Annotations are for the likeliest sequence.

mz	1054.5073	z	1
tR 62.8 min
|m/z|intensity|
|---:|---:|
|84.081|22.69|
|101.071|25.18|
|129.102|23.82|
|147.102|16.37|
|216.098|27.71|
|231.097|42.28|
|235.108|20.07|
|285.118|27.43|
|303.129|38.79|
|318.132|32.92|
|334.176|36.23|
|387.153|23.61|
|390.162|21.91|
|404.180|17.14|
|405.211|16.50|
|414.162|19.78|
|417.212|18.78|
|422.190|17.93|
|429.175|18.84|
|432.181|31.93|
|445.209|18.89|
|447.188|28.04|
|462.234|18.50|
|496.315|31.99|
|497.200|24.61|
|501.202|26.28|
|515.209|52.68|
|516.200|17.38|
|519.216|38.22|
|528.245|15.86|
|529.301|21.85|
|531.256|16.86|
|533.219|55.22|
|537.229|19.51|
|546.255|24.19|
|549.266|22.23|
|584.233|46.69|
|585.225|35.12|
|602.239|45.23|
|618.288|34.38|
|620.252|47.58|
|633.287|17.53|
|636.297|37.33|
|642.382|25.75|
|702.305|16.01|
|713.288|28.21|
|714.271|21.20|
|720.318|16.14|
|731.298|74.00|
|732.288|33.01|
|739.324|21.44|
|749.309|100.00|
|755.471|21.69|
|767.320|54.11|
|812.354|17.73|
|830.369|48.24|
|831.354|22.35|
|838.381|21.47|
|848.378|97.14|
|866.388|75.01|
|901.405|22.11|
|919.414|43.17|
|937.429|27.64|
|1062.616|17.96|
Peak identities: 231.097 (b2), 318.132 (b3), 533.219 (b5), 620.252 (b6), 767.320 (b7), 866.388 (b8), 937.429 (b9), 515.209 (b5-H2O), 602.239 (b6-H2O), 749.309 (b7-H2O), 848.378 (b8-H2O), 919.414 (b9-H2O), 739.324 (a7), 285.118 (internal SSQ-H2O), 303.129 (internal SSQ), 334.176 (internal SFV), 390.162 (internal SSQS), 405.211 (internal SFVA), 462.234 (internal QSFV), 101.071 (immonium Q)
Plausible peptides:
#1 TESSQSFVAV	99%
Mods: none
Chemical formula: C45H71N11O18
Explained intensity: 44%
Cleavages seen: 7 of 9
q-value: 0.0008
Species: Homo sapiens
Observed mass: 1053.500 Da
Stretches of unproven order: T1-E2, S4-Q5

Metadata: Taxonomy: Homo sapiens. Data were acquired on peptides that had not been treated with a protease. MS/MS on Q Exactive, fragmentation by HCD.